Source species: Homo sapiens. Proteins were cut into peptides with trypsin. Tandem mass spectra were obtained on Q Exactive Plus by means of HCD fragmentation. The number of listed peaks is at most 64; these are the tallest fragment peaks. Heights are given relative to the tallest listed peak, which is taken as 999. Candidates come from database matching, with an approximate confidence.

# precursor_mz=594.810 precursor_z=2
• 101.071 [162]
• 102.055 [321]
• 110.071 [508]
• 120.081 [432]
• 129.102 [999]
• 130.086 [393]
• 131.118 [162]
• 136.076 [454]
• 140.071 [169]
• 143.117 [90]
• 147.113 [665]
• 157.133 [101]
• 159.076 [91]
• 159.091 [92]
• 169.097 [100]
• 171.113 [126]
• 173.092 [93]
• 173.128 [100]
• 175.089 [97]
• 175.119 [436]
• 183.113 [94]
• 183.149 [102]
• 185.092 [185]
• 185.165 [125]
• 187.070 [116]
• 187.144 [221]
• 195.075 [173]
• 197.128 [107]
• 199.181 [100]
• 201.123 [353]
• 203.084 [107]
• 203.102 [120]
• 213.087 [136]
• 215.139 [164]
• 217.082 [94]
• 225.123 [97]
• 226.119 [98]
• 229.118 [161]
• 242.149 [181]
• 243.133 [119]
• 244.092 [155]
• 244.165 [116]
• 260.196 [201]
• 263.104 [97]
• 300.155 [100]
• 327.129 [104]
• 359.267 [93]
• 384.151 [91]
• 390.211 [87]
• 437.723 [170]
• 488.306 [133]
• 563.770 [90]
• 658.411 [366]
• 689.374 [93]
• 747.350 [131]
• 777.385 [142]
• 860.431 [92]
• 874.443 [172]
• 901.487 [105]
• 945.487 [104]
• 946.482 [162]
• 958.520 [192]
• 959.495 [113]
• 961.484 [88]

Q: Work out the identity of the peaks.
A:
| m/z | ion |
|---|---|
| 147.113 | y1 |
| 260.196 | y2 |
| 359.267 | y3 |
| 488.306 | y4 |
| 658.411 | y6 |
| 901.487 | y9 |
| 958.520 | y10 |
| 129.102 | y1-H2O |
| 130.086 | y1-NH3 |
| 213.087 | b2-H2O |
| 327.129 | b4-H2O |
| 384.151 | b5-H2O |
| 102.055 | a1 |
| 203.102 | a2 |
| 244.092 | int. GGE |
| 300.155 | int. EGI |

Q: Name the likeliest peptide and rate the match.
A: ETGGGEGIEVLK
How sure: 99%